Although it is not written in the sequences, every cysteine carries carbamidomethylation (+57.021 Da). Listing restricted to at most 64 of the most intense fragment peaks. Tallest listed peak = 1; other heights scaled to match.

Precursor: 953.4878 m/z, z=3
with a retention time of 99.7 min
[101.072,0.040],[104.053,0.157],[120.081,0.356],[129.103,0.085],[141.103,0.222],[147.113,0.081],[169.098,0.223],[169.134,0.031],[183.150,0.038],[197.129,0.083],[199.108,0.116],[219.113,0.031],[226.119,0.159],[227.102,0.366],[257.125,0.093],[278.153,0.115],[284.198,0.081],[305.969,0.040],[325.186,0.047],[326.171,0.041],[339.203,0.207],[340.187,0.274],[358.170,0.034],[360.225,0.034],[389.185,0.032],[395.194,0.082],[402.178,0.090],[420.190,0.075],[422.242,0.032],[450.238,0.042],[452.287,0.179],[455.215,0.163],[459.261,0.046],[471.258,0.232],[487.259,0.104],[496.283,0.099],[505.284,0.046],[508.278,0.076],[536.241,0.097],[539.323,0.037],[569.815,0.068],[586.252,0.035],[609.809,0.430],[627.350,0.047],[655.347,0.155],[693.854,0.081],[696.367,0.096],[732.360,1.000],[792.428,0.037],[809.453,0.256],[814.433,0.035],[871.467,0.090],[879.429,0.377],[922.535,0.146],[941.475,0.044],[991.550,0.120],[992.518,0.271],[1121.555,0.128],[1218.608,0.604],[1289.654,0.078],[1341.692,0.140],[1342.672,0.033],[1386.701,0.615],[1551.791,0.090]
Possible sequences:
  LTQQPQIISFAGGMPAPELFPVEEMK	secure, 99%
Mods: none; Elemental formula: C130H204N30O38S2; Calculated monoisotopic mass: 2857.4394 Da; Backbone bonds with an ion: 14 of 25; Protein match: Aminotransferase (CD630_36640, Q181R8); Order not fixed by the main ion series: L1-Q4, P5-Q6, S9-M14, P21-V22
What each peak is:
147.113: y1 +K
278.153: y2 +M
536.241: y4 +EE
732.360: y6 +PV
879.429: y7 +F
992.518: y8 +L
1121.555: y9 +E
1218.608: y10 +P
609.809: y10++
1289.654: y11 +A
1386.701: y12 +P
693.854: y12++
471.258: b4
696.367: b6 +PQ
809.453: b7 +I
922.535: b8 +I
129.103: y1-H2O
389.185: y3-H2O
358.170: y6-NH3++
197.129: b2-H2O
325.186: b3-H2O
326.171: b3-NH3
792.428: b7-NH3
991.550: b9-H2O
1551.791: b15-H2O
141.103: int(PA-CO)
169.098: int(PA)
199.108: int(PE-CO)
219.113: int(FA)
226.119: int(QP)
227.102: int(PE)
257.125: int(QQ)
339.203: int(PQI)
340.187: int(PEL)
395.194: int(PAPE)
452.287: int(PQII)
455.215: int(PVEE)
487.259: int(PELF)
508.278: int(PAPEL)
539.323: int(PQIIS)
586.252: int(PVEEM)
655.347: int(PAPELF)
101.072: immonium Q
104.053: immonium M
120.081: immonium F

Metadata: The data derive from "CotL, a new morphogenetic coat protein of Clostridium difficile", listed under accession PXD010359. The biological source of the sample is Clostridioides difficile 630. Spore protein pellets in 8 M urea/100 mM NH4HCO3, sonicated, reduced (TCEP), alkylated (iodoacetamide), digested with Lys-C then trypsin, C18 desalted; nLC-1000 coupled to Q Exactive HF, DDA. Sample details: strain: 630; material: spores; extract: total spore proteins, urea 8 M. The enzyme used for digestion was trypsin. The spectra come from Q Exactive HF, and fragmentation was by HCD.